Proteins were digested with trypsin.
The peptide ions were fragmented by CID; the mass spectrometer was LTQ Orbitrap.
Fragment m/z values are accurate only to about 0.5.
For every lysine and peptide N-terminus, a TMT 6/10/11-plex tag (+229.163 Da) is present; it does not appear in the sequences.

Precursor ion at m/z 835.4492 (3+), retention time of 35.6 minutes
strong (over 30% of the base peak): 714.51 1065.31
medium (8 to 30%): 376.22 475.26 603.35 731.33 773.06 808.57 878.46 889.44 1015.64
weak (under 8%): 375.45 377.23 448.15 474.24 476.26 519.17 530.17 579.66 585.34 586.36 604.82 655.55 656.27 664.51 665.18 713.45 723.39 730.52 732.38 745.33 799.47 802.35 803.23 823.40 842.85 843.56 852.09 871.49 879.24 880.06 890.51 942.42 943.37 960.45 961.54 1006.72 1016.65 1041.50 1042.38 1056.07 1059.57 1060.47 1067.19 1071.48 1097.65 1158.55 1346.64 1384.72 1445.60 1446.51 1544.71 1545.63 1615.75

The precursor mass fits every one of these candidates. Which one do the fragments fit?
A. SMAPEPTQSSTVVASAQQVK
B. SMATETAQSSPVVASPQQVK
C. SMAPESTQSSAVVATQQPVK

A
Match counts for b and y ions: 22 for A, 8 for B and 6 for C.

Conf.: firm, 99%
Ions assigned:
  376.22 y1
  475.26 y2
  603.35 y3
  731.33 y4
  802.35 y5
  889.44 y6
  960.45 y7
  1059.57 y8
  448.15 b2
  519.17 b3
  745.33 b5
  1071.48 b8
  1445.60 b12
  723.39 b12²⁺
  1544.71 b13
  773.06 b13²⁺
  1615.75 b14
  808.57 b14²⁺
  852.09 b15²⁺
  1015.64 b18²⁺
  1065.31 b19²⁺
  585.34 y3-H2O
  714.51 b12-H2O²⁺
  842.85 b15-H2O²⁺
  878.46 b16-H2O²⁺
  1056.07 b19-H2O²⁺
  377.23 y1 M+1
  476.26 y2 M+1
  732.38 y4 M+1
  803.23 y5 M+1
  890.51 y6 M+1
  961.54 y7 M+1
  1060.47 y8 M+1
  1446.51 b12 M+1
  1545.63 b13 M+1